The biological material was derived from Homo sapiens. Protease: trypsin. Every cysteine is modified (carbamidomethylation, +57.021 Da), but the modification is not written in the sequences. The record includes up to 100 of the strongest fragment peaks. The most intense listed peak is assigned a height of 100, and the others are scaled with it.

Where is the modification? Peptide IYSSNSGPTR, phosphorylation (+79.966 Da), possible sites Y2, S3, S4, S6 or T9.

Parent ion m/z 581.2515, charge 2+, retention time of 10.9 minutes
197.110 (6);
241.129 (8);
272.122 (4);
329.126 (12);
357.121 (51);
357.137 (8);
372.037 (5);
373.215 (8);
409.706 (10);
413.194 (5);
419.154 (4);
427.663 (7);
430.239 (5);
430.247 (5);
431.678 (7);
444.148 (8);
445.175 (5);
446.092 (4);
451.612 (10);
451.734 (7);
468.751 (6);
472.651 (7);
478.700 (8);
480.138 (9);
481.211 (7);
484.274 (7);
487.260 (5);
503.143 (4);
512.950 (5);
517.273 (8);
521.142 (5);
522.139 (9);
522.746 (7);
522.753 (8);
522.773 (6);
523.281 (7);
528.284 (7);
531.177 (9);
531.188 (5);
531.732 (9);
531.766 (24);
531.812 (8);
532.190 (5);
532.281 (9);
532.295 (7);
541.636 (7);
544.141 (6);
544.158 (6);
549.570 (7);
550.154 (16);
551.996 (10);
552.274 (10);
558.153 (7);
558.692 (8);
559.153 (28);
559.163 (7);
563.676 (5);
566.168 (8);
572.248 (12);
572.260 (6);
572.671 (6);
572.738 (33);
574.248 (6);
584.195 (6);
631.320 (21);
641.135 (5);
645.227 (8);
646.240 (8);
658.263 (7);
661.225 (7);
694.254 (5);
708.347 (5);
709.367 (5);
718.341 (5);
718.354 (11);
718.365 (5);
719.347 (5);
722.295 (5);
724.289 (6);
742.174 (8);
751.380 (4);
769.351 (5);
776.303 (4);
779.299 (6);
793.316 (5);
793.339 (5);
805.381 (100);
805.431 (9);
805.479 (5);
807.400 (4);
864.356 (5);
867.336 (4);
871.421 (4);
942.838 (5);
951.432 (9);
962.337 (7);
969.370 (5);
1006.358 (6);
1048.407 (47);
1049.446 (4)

The ions b2 at 357.121 and y8 at 805.381 fit Y2 and not S3. A modification at Y2 accounts for b2 at 357.121, y7 at 718.354 and y8 at 805.381, whereas one at S4 does not. A fit to b2 at 357.121, y6 at 631.320 and y8 at 805.381 is obtained with Y2 and not with S6. It sits on Y2: IY[Phospho]SSNSGPTR.

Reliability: 0.99
Ion assignments:
  329.126 a2
  357.121 b2
  373.215 y3
  430.239 y4
  444.148 b3
  517.273 y5
  531.188 b4
  572.248 parent-H2O++
  572.738 parent-NH3++
  631.320 y6
  645.227 b5
  718.354 y7
  805.381 y8
  969.370 b9-H2O
  1048.407 y9